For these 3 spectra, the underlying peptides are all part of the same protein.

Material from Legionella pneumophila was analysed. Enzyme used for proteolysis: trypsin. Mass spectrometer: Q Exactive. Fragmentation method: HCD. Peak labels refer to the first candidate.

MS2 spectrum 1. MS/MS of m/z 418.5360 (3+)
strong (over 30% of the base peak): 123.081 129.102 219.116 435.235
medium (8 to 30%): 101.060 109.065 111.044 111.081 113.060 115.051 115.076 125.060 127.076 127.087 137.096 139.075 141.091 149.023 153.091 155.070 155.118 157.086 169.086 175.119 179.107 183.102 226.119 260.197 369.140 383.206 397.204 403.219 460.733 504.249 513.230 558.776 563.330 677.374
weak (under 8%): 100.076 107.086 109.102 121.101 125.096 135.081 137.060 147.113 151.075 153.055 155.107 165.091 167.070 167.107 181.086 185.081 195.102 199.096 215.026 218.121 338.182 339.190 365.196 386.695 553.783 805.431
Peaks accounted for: y1 +R = 175.119; y2 +Y = 338.182; y3 +P = 435.235; y3++ = 218.121; y4 +K = 563.330; y5 +N = 677.374; y5++ = 339.190; y7 +GA = 805.431; y7++ = 403.219; y8++ +D = 460.733; y9++ +S = 504.249; y10++ +V = 553.783; b6-CH4SO = 513.230; a2 = 219.116; prec-CH4SO+++ = 397.204
Plausible peptides: {"M(ox)VSDGANKPYR": 0.99}

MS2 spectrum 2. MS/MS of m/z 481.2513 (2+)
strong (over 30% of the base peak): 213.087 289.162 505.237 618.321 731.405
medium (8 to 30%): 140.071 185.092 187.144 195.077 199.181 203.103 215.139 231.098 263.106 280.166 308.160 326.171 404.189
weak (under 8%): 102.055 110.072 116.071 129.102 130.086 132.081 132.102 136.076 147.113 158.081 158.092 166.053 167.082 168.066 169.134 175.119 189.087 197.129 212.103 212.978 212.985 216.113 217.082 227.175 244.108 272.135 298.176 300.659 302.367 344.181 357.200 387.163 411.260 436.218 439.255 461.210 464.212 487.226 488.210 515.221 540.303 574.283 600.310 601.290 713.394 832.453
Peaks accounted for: y1 +R = 175.119; y2 +N = 289.162; y3 +D = 404.189; y4 +T = 505.237; y5 +L = 618.321; y6 +L = 731.405; y7 +T = 832.453; b2 +ET = 231.098; b3 +L = 344.181; y1-NH3 = 158.092; y2-NH3 = 272.135; y3-NH3 = 387.163; y4-H2O = 487.226; y4-NH3 = 488.210; y5-H2O = 600.310; y5-NH3 = 601.290; y5-H2O++ = 300.659; y6-H2O = 713.394; y6-H2O++ = 357.200; b2-H2O = 213.087; b3-H2O = 326.171; b4-H2O = 439.255; b5-H2O = 540.303; a1 = 102.055; a2 = 203.103; internal TL-CO = 187.144; internal TD-CO = 189.087; internal TL-H2O = 197.129; internal LL-CO = 199.181; internal TL = 215.139; internal TD = 217.082; internal LL = 227.175
Plausible peptides: {"ETLLTDNR": 0.99}

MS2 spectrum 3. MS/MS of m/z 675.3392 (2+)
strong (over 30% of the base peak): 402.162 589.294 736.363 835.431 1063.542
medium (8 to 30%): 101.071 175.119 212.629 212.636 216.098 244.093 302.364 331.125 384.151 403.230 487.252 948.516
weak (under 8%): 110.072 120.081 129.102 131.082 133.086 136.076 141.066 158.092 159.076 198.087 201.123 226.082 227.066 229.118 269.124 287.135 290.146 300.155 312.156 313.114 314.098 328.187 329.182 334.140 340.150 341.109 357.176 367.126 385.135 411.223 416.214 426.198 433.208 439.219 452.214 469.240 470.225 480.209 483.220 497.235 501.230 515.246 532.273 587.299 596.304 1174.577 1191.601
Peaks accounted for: y1 +R = 175.119; y2 +D = 290.146; y3 +I = 403.230; y4 +E = 532.273; y5 +G = 589.294; y6 +F = 736.363; y7 +V = 835.431; y8 +I = 948.516; y9 +D = 1063.542; y10 +Q = 1191.601; y10++ = 596.304; b2 +AS = 159.076; b3 +Q = 287.135; b4 +D = 402.162; b5 +I = 515.246; y1-NH3 = 158.092; y10-NH3 = 1174.577; y10-H2O++ = 587.299; b2-H2O = 141.066; b3-H2O = 269.124; b4-H2O = 384.151; b4-NH3 = 385.135; b5-H2O = 497.235; a2 = 131.082; a5 = 487.252; internal SQ-H2O = 198.087; internal DI-CO = 201.123; internal SQ = 216.098; internal DI = 229.118; internal QD = 244.093; internal GEI = 300.155; internal SQD-H2O = 313.114; internal DIV = 328.187; internal SQD = 331.125; internal FGE = 334.140; internal QDI = 357.176; internal VFGE = 433.208; Q immonium = 101.071; F immonium = 120.081
Plausible peptides: {"ASQDIVFGEIDR": 0.99}

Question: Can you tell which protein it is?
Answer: NADH-quinone oxidoreductase subunit D (nuoD, Q5ZRU1).

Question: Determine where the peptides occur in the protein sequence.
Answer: ETLLTDNR (211-218), MVSDGANKPYR (365-375), ASQDIVFGEIDR (406-417).

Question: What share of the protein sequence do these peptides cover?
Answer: 7% of the sequence (31 out of 417 residues).